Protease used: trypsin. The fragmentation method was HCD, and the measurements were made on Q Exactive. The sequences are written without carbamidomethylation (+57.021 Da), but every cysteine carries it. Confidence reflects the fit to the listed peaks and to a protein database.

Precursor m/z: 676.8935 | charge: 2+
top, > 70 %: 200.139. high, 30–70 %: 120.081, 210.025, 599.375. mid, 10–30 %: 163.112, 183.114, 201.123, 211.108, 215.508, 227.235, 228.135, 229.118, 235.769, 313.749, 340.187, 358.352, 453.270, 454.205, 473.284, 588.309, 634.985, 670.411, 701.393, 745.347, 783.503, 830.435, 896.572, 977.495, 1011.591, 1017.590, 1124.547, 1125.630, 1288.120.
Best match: NINDIIAPELLK [0.99]
Elemental formula: C61H105N15O19; Precursor mass error: +1.0 ppm; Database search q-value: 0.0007
Peak annotations: y5+ 599.375; y6+ 670.411; y7+ 783.503; y8+ 896.572; y9+ 1011.591; y10+ 1125.630; b2+ 228.135; b2-NH3+ 211.108; a2+ 200.139; int. PEL 340.187; int. PELL 453.270